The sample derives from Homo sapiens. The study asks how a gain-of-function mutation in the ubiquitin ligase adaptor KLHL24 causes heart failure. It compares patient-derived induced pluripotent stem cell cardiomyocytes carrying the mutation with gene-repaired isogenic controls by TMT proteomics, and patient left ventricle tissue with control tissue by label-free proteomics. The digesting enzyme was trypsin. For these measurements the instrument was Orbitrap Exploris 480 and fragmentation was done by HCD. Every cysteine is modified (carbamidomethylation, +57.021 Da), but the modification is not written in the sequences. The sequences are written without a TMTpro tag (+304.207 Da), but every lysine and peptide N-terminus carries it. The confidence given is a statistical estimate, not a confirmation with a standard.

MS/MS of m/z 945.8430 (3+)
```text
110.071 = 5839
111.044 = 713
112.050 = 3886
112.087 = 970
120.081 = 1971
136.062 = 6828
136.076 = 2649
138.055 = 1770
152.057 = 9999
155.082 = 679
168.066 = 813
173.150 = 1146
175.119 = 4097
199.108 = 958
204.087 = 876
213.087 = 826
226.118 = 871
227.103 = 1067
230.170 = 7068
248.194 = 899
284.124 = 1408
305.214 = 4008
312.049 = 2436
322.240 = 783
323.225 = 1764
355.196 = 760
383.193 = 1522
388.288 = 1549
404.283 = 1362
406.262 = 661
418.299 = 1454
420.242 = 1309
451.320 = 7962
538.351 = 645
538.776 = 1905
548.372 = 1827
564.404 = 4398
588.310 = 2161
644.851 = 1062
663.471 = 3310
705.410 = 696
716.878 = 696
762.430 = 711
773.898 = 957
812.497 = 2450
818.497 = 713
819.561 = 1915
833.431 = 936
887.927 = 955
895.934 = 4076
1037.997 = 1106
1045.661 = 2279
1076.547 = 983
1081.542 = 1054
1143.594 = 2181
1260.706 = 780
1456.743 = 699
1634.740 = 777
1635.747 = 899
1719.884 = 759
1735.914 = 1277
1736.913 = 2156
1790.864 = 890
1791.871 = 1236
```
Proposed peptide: DRWGQEVISGNEDPEGVVLK
Confidence: 99%
Modifications: only the fixed ones
Formula: C112[13C]14H201N29[15N]4O40
Precursor mass error: +0.4 ppm
Bonds covered: 11 of 19
Observed mass: 2834.507 Da
Peaks accounted for: 112.087 [imm. R-NH3], 284.124 [internal PEG], 305.214 [cleaved tag], 383.193 [internal PEGV], 420.242 [b1], 451.320 [y1], 538.776 [b6 2+], 564.404 [y2], 588.310 [b7 2+], 644.851 [b8 2+], 663.471 [y3], 716.878 [b10 2+], 773.898 [b11 2+], 819.561 [y5], 895.934 [b13 2+], 1045.661 [y7], 1076.547 [b6], 1790.864 [b13], 1791.871 [b13 isotope]